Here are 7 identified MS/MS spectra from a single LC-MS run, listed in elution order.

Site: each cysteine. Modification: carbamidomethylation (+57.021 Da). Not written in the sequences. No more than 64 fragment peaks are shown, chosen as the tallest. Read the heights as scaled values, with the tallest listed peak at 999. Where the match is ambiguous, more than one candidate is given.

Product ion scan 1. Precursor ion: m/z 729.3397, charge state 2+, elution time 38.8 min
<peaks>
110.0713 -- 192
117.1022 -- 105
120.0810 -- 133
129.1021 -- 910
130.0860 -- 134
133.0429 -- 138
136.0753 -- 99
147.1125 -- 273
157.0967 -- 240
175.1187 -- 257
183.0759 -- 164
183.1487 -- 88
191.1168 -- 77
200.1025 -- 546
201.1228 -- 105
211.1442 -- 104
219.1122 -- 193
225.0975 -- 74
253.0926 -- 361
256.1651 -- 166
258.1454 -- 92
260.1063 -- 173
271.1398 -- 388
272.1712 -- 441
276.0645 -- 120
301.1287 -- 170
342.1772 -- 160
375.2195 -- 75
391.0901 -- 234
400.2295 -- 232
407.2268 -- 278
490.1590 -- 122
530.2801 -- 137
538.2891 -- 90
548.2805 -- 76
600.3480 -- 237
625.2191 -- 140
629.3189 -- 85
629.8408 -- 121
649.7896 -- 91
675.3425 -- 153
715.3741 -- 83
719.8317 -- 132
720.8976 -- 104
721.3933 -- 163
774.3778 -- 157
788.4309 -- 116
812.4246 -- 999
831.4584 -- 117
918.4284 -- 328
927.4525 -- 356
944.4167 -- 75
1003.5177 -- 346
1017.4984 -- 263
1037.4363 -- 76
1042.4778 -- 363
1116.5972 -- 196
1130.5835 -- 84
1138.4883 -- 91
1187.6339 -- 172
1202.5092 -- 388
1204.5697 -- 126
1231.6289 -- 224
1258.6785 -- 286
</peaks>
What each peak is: 129.10 = a2 | 133.04 = imm. C(cam) | 157.10 = b2 | 175.12 = y1 | 256.17 = b3 | 272.17 = y2 | 391.09 = internal CDD | 400.23 = y3 | 490.16 = internal VCDD | 600.35 = y5 | 715.37 = y6 | 812.42 = y7 | 927.45 = y8 | 1042.48 = y9 | 1202.51 = y10
Peptide: GVVCDDPDSIQPR [firm, 99%]
Bond coverage: 10 of 12
Looks chimeric with: AQAALSQLHYVEK [z=2] - 147.11 = y1 | 200.10 = b2 | 271.14 = b3 | 342.18 = b4 | 538.29 = y4 | 675.34 = y5 | 788.43 = y6 | 1003.52 = y8 | 1116.60 = y9 | 1187.63 = y10 | 1258.68 = y11

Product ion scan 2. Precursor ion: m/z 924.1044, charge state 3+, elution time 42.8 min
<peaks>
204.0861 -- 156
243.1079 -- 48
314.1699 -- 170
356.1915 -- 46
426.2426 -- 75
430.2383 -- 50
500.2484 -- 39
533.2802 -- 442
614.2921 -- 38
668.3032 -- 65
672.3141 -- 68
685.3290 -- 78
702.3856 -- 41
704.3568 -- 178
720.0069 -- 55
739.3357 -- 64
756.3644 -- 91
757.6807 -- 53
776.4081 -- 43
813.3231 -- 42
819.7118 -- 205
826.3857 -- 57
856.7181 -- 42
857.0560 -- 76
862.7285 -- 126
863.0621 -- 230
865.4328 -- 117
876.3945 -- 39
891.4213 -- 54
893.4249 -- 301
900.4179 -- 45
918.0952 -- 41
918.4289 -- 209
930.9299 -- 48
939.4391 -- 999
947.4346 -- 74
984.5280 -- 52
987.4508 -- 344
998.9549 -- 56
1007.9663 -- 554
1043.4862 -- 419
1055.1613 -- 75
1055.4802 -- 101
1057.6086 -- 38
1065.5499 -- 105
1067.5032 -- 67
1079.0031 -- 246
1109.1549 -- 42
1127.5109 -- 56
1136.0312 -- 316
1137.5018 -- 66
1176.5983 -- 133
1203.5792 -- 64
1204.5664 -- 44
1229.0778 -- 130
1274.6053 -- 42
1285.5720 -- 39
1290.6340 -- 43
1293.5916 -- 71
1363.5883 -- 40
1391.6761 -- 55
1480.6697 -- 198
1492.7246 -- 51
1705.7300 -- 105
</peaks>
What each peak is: 314.17 = b3 | 426.24 = y4 | 500.25 = b4 | 533.28 = y10²⁺ | 614.29 = b5 | 668.30 = b6-NH3 | 685.33 = b6 | 704.36 = y13²⁺ | 739.34 = b7-NH3 | 756.36 = b7 | 776.41 = y7-NH3 | 819.71 = y22³⁺ | 826.39 = y15²⁺ | 862.73 = y23³⁺ | 863.06 = y23³⁺+i | 865.43 = a8 | 876.39 = b8-NH3 | 893.42 = b8 | 900.42 = y24³⁺ | 918.10 = prec-H2O³⁺ | 918.43 = prec-NH3³⁺ | 930.93 = y17-NH3²⁺ | 939.44 = y17²⁺ | 998.95 = y18-H2O²⁺ | 1007.97 = y18²⁺ | 1043.49 = y19²⁺ | 1065.55 = y10 | 1079.00 = y20²⁺ | 1127.51 = y21-NH3²⁺ | 1136.03 = y21²⁺ | 1229.08 = y22²⁺ | 1293.59 = y23²⁺ | 1363.59 = b12 | 1705.73 = b15
Peptide: ALEWNAAHPEEDNIDSGQPNRPGPR [good, 90%]
Bond coverage: 12 of 24

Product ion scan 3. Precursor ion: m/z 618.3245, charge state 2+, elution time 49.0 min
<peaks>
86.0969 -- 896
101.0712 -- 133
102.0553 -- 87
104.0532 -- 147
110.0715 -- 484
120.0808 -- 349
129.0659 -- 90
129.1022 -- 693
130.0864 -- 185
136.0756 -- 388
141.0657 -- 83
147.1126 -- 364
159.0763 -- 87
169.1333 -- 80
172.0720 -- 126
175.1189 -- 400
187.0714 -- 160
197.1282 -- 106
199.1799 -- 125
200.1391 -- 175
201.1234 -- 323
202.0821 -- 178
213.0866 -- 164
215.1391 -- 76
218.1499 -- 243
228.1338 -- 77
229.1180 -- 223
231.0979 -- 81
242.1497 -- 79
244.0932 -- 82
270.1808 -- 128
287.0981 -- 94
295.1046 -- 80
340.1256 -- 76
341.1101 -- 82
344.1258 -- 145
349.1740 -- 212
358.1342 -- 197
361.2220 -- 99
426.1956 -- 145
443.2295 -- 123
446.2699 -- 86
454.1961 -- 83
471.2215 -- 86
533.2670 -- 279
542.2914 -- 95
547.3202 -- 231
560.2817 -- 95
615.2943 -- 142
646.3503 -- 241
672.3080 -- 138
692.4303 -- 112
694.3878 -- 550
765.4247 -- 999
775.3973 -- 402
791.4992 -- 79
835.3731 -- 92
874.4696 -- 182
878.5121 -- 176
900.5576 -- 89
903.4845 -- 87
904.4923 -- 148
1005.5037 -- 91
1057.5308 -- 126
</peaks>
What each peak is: 86.10 = imm. L/I | 120.08 = imm. F | 159.08 = a2 | 175.12 = y1 | 187.07 = b2 | 244.09 = b3 | 287.10 = internal DGN | 340.13 = b4-H2O | 341.11 = b4-NH3 | 358.13 = b4 | 446.27 = y4 | 454.20 = b5-NH3 | 471.22 = b5 | 547.32 = y5 | 694.39 = y6 | 765.42 = y7 | 878.51 = y8
Peptide: ADGNIAFTTAVR [firm, 99%]
Bond coverage: 8 of 11

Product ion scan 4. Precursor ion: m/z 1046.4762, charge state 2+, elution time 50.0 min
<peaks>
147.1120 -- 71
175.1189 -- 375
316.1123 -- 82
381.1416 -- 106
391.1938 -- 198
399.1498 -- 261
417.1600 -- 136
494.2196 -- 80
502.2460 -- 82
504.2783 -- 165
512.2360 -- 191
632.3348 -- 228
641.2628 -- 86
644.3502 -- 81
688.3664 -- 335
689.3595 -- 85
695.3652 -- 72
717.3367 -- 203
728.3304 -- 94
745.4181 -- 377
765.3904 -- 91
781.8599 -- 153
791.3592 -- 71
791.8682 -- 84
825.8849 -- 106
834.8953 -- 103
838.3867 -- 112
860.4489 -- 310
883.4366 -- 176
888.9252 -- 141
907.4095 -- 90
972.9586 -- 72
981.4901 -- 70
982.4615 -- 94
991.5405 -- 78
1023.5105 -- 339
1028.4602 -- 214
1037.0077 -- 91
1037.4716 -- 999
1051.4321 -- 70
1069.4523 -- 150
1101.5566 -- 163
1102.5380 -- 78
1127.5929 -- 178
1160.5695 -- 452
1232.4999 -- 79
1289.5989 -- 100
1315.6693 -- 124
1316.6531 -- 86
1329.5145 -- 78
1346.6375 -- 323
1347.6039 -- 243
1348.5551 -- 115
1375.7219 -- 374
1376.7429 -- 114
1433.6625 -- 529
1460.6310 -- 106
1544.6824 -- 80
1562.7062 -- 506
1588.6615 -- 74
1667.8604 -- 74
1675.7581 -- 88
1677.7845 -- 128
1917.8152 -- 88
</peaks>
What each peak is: 175.12 = y1 | 316.11 = b3 | 391.19 = y3 | 399.15 = b4-H2O | 417.16 = b4 | 504.28 = y4 | 512.24 = b5-H2O | 632.33 = y5 | 717.34 = y12²⁺ | 745.42 = y6 | 781.86 = y13²⁺ | 838.39 = y14²⁺ | 860.45 = y7 | 888.93 = y15²⁺ | 972.96 = y17-H2O²⁺ | 1023.51 = y8 | 1037.47 = prec-H2O²⁺ | 1051.43 = b10-H2O | 1069.45 = b10 | 1160.57 = y9 | 1232.50 = b11 | 1289.60 = y10 | 1329.51 = b12-H2O | 1346.64 = y11 | 1433.66 = y12 | 1460.63 = b13 | 1544.68 = y13-H2O | 1562.71 = y13 | 1588.66 = b14 | 1917.82 = b17
Peptide: EGETIESGEHYDIQITDR [firm, 99%]
Bond coverage: 14 of 17

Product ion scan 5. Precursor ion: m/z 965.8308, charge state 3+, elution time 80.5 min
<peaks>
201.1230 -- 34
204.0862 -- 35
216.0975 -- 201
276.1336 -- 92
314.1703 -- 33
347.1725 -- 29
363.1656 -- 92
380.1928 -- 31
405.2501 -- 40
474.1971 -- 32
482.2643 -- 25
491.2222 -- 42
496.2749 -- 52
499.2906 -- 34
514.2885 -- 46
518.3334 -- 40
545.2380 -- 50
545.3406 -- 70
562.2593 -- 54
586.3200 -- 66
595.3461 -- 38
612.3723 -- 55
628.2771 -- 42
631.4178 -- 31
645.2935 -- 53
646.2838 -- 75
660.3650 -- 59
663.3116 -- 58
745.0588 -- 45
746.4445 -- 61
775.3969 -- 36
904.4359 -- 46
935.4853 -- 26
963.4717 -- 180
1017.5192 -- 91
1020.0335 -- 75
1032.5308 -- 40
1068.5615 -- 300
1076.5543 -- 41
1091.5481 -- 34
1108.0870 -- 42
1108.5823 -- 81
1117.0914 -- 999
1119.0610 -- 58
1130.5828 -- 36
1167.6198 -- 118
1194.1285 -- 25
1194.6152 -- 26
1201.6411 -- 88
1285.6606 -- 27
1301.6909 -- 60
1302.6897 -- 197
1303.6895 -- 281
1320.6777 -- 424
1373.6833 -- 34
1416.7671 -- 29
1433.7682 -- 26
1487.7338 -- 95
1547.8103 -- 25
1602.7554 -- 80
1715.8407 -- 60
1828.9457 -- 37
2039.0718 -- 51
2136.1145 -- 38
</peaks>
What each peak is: 216.10 = b2 | 276.13 = internal FQ | 347.17 = internal FQA | 363.17 = b3 | 405.25 = internal PPPI | 474.20 = b4-NH3 | 491.22 = b4 | 518.33 = internal PPPIL | 545.24 = b5-NH3 | 545.34 = y4 | 562.26 = b5 | 631.42 = internal PPPILI | 645.29 = b6-H2O | 646.28 = b6-NH3 | 660.37 = y5 | 663.31 = b6 | 775.40 = y6 | 904.44 = y7 | 1017.52 = y8 | 1020.03 = y18²⁺ | 1068.56 = y19²⁺ | 1108.09 = y20-H2O²⁺ | 1108.58 = y20-NH3²⁺ | 1117.09 = y20²⁺ | 1167.62 = y21²⁺ | 1194.13 = y22-H2O²⁺ | 1194.62 = y22-NH3²⁺ | 1201.64 = y10 | 1373.68 = y12 | 1487.73 = y13 | 1602.76 = y14 | 1715.84 = y15 | 1828.95 = y16 | 2039.07 = y18 | 2136.11 = y19
Peptide: TNFQATPPPILIDNGDAILEDDKIER [firm, 99%]
Bond coverage: 18 of 25

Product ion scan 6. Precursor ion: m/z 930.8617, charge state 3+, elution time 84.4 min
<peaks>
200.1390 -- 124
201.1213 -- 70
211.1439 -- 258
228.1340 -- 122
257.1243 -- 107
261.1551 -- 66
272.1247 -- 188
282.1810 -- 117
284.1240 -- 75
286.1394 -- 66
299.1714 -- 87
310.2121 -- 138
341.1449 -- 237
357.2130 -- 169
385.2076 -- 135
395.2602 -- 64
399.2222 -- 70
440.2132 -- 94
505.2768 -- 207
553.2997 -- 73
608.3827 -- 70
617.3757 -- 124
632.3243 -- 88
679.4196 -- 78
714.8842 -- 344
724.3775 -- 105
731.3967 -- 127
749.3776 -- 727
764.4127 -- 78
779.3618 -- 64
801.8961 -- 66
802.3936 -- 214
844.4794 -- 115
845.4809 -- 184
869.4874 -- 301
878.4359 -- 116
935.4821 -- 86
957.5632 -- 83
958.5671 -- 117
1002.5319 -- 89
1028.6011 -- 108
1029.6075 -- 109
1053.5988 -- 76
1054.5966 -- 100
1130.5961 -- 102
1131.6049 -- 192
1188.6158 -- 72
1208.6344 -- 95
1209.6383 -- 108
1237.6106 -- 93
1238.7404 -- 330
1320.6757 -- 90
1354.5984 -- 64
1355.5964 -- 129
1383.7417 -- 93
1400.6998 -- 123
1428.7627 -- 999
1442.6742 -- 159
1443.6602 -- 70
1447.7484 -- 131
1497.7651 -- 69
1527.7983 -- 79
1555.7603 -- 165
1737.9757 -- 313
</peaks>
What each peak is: 200.14 = y3-NH3²⁺ | 228.13 = internal VAG | 257.12 = internal AGQ | 272.12 = b3 | 286.14 = internal GDI | 299.17 = internal GQI | 310.21 = internal PLV | 357.21 = a4 | 385.21 = b4 | 399.22 = internal GDII | 617.38 = y5 | 714.88 = y13²⁺ | 764.41 = y14²⁺ | 845.48 = y7 | 869.49 = y16²⁺ | 958.57 = y8 | 1029.61 = y9 | 1053.60 = b11 | 1054.60 = b11+i | 1428.76 = y13 | 1737.98 = y16
Peptide: VGDIISVAGQIPLVPGNMAILDSNIKR [good, 90%]
Bond coverage: 9 of 26
Looks chimeric with: LLAQLQHCEEYGIPLAIIVGEGELK [z=3] - 632.32 = y6 | 731.40 = y7 | 844.48 = y8 | 957.56 = y9 | 1028.60 = y10 | 1238.74 = y12 | 1442.67 = b12 | 1555.76 = b13

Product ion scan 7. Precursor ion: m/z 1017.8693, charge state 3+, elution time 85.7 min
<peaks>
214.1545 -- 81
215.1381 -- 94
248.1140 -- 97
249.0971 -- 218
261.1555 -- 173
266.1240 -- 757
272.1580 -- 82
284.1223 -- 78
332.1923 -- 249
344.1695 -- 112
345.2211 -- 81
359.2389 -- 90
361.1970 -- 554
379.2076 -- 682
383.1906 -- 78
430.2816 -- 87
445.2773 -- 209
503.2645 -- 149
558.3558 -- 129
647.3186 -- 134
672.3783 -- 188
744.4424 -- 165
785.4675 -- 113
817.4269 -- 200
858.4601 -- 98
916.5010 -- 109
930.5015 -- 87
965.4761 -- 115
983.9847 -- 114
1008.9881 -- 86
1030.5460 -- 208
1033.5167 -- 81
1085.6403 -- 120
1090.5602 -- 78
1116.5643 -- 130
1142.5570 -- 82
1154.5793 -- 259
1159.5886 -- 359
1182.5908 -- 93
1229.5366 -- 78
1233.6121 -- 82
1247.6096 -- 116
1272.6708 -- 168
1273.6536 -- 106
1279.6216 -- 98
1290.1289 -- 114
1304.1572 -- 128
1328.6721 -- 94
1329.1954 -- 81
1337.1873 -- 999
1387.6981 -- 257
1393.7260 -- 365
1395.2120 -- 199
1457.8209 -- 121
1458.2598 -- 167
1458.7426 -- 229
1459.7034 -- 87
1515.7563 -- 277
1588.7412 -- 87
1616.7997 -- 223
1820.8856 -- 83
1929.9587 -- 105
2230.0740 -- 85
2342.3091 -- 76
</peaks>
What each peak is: 248.11 = b2-H2O | 249.10 = b2-NH3 | 261.16 = y2 | 266.12 = b2 | 332.19 = y3 | 361.20 = b3-H2O | 379.21 = b3 | 445.28 = y4 | 558.36 = y5 | 744.44 = y6 | 983.98 = b16²⁺ | 1033.52 = b17²⁺ | 1085.64 = y9 | 1090.56 = b9-H2O | 1154.58 = b19²⁺ | 1182.59 = y19²⁺ | 1247.61 = b20²⁺ | 1304.16 = b21²⁺ | 1328.67 = y22-NH3²⁺ | 1337.19 = y22²⁺ | 1387.70 = b23-NH3²⁺ | 1393.73 = y23²⁺ | 1458.74 = y12
Peptide: HQIPIVYEQELSREEDVLEWLIANK [good, 90%]
Bond coverage: 11 of 24

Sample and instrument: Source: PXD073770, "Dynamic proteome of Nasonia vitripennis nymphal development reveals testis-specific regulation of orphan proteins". The sample was prepared from Nasonia vitripennis. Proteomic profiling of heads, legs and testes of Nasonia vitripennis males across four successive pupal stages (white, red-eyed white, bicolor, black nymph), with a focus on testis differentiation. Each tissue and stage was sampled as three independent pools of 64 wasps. Protease used: trypsin. The instrument in this experiment was Q Exactive HF.